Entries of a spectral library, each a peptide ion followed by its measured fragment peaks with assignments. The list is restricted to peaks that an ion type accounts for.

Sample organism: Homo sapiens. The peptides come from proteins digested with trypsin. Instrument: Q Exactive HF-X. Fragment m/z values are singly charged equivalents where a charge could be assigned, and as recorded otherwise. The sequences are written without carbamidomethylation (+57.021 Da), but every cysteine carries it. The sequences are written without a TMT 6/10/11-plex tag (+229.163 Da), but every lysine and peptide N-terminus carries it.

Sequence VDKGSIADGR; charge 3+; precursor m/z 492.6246
112.09 5 imm. R-NH3
158.09 13 y1-NH3
175.12 18 y1
215.11 9 y2-NH3
230.17 81 intact tag
232.14 100 y2
301.24 5 a1
329.24 5 b1
330.14 2 y3-NH3
418.21 2 y4
429.78 3 b4 2+
444.27 13 b2
529.84 8 b6 2+
675.34 2 y7
773.52 2 a3
801.52 2 b3
917.58 7 a5
945.58 27 b5
1032.60 11 y8
1101.71 3 a7
1129.70 7 b7
1147.63 4 y9
1244.73 39 b8
1475.86 47 parent
Match confidence: 0.99